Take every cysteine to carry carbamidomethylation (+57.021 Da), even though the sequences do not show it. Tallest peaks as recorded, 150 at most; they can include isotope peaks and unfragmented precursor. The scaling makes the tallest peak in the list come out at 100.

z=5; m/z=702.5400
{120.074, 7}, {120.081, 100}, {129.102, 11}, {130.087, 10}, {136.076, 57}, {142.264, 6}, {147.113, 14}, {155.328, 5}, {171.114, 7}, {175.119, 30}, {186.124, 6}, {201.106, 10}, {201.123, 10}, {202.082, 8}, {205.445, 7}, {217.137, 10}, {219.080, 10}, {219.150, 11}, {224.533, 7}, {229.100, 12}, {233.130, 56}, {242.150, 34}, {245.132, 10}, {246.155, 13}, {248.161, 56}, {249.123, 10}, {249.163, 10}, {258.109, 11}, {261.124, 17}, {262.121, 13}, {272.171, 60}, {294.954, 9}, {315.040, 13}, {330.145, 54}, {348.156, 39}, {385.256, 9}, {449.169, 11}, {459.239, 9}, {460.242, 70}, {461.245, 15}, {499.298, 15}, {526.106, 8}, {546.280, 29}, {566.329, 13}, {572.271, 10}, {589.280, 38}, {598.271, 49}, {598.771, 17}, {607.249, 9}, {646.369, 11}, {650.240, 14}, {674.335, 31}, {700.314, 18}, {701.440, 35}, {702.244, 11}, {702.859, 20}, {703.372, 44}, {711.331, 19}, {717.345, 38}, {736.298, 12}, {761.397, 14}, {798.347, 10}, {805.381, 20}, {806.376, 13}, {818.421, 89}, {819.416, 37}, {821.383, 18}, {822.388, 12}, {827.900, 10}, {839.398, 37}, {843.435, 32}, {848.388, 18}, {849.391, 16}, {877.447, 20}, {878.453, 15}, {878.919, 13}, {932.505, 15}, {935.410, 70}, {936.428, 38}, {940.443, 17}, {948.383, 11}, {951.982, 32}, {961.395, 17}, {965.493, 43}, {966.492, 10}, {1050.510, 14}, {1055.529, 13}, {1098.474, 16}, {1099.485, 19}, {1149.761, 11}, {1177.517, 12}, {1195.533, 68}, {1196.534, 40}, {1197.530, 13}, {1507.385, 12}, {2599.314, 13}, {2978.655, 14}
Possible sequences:
  DMPKVLHDSSKDSITVFVSNLPYSMQEPDTK (probable)
Mods: none; Monoisotopic mass: 3507.6902 Da; Mass error: -7.6 ppm; Share of listed intensity explained: 42%; Backbone bonds with an ion: 11 of 30; Organism: Homo sapiens; Neutral mass: 3507.664 Da
Peak labels: 120.081 is imm. F; 129.102 is y_1-H2O; 130.087 is y_1-NH3; 136.076 is imm. Y; 147.113 is y_1; 219.080 is a_2; 248.161 is y_2; 249.163 is y_2 iso1; 330.145 is internal-PYS-H2O; 348.156 is internal-PYS; 460.242 is y_4; 461.245 is y_4 iso1; 589.280 is y_5; 598.271 is y_10++; 598.771 is y_10++ iso1; 700.314 is y_6-NH3; 717.345 is y_6; 736.298 is internal-PYSMQE; 827.900 is b_15++; 848.388 is y_7; 849.391 is y_7 iso1; 877.447 is b_16++; 935.410 is y_8; 1098.474 is y_9; 1099.485 is y_9 iso1; 1177.517 is y_10-H2O; 1195.533 is y_10; 1196.534 is y_10 iso1; 1197.530 is y_10 iso2

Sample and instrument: Species sampled: Homo sapiens. Enzyme: trypsin. Frag. method: HCD.